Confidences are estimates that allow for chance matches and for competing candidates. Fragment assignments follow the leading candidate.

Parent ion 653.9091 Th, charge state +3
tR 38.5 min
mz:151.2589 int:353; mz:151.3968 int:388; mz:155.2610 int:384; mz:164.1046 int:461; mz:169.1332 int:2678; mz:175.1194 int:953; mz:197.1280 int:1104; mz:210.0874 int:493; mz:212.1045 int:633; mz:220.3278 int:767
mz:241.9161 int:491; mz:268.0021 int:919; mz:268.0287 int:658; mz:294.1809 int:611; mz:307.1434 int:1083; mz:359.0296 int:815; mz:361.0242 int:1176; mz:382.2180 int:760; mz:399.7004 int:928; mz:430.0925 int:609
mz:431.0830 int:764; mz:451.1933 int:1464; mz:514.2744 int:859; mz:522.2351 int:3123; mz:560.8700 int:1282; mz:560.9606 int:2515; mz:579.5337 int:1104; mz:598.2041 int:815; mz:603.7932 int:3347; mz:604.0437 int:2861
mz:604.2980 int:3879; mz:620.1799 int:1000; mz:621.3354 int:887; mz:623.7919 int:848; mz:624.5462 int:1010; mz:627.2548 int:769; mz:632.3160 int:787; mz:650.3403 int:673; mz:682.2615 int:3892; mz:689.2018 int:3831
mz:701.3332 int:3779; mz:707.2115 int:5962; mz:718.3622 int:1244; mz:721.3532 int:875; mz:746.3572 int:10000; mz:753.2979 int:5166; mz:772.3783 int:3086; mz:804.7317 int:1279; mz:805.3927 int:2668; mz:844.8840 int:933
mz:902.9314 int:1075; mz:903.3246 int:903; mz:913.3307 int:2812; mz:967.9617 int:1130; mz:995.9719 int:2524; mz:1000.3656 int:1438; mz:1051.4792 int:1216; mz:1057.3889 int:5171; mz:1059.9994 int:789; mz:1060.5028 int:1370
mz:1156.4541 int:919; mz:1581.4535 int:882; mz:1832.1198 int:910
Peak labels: y2+ (307.1434), y4+ (451.1933), y5+ (522.2351), b5+ (620.1799), y12++ (627.2548), y6+ (682.2615), b6-H2O+ (689.2018), b6+ (707.2115), y7+ (753.2979), b8+ (903.3246), y8+ (913.3307), y9+ (1000.3656), y10+ (1057.3889), y11+ (1156.4541)
Peptide matches:
* PN[Deamidated]C[Carbamidomethyl]SC[Carbamidomethyl]SPVGSC[Carbamidomethyl]AC[Carbamidomethyl]AGSC[Carbamidomethyl]K: near certain
PTMs: deamidation on N2, carbamidomethylation on C3, carbamidomethylation on C5, carbamidomethylation on C11, carbamidomethylation on C13 and carbamidomethylation on C17; Elemental formula: C72H118N24O30S5; Calculated mass: 1958.7049 Da; Error: +0.3 ppm; Share of listed intensity explained: 35%; Bond coverage: 11 of 17; Species: Homo sapiens; Measured neutral mass: 1958.705 Da

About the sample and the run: The sample is from Homo sapiens. Sample conditions: strain: NB4; material: cells; medium: RPMI-1640; method: label-free nanoLC-MS/MS, Q Exactive, Top10 HCD. Fragmented using HCD.